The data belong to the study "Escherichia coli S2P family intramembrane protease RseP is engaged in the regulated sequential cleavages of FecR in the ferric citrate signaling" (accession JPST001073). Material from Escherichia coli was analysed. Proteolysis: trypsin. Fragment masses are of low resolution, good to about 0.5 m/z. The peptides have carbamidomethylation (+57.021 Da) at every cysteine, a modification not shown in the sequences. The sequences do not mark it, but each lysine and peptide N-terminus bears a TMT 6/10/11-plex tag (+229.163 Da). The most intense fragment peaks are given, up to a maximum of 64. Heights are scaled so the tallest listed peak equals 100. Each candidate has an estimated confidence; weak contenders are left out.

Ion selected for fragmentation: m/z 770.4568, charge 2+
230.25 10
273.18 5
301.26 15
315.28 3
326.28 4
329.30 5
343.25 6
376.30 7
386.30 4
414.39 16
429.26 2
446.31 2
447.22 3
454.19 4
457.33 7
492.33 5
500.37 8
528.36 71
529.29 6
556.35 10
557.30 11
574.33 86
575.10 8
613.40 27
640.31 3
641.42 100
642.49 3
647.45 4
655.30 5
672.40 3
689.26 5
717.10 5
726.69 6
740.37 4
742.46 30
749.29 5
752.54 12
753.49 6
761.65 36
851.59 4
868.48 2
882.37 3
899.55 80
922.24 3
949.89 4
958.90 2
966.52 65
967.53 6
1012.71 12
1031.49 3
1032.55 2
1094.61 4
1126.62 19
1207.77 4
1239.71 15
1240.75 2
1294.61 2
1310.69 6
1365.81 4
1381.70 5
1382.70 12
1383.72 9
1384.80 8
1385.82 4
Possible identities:
* ALNIPLDQLSAR (confident)
Mods: only the fixed ones
Molecular formula: C65[13C]4H119N18[15N]O20
Calculated monoisotopic mass: 1538.8983 Da
Observed mass: 1538.899 Da
Termini: one end was not made by the enzyme
Order not shown by the fragments: P5-L6, S10-A11
Annotation: b4 (641.42) | y5 (574.33) | y8 (899.55) | b3 (528.36) | b7 (966.52) | parent-H2O++ (761.65) | a4 (613.40) | y10 (1126.62) | b2 (414.39) | b1 (301.26) | y11 (1239.71) | y9 (1012.71) | y5-NH3 (557.30) | y5-H2O (556.35) | a3 (500.37) | b3 isotope (529.29) | b7 isotope (967.53) | a1 (273.18) | b11 (1365.81) | b9 (1207.77) | b8 (1094.61) | a2 (386.30) | b6 (851.59) | b4 isotope (642.49) | y6-NH3 (672.40) | y3-H2O (315.28) | y4 (446.31) | y11 isotope (1240.75) | y4-NH3 (429.26)